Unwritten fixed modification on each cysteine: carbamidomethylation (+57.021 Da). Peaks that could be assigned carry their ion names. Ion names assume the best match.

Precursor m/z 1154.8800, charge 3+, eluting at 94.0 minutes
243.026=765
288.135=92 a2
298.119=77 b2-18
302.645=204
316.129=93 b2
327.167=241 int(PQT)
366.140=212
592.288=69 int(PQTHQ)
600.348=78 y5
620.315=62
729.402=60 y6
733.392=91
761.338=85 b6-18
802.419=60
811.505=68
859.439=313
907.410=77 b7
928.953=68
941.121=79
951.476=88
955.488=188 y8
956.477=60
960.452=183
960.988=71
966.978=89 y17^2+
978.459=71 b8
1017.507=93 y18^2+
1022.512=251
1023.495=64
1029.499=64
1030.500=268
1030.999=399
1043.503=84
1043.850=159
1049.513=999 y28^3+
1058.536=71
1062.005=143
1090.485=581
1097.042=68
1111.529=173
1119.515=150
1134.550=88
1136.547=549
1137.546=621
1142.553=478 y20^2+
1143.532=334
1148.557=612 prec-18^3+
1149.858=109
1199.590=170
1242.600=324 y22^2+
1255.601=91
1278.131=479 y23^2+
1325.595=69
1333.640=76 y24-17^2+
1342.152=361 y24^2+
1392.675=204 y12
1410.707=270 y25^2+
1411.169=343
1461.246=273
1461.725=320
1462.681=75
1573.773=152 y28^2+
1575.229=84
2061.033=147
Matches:
* EWPQTHQASISYTGPTERPPNEPEETPVQR as its M+1 isotope 90%
Modified residues: none
Elemental formula: C150H225N43O52
Calculated mass: 3460.6284 Da
Share of listed intensity explained: 39%
Backbone bonds with an ion: 12 of 29
Organism: Homo sapiens
Precursor neutral mass: 3461.618 Da (M+1 peak)

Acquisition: Organism(s): Homo sapiens. Sample conditions: strain: OVISE; material: cultured cells; genotype: ARID1A mutant with tet-inducible wild-type ARID1A; treatment: doxycycline (ARID1A induction); dose: 1 µg/ml; time: 96 h; medium: RPMI 1640 with 10% fetal calf serum. Cleavage enzyme: trypsin. Ion dissociation was performed by HCD.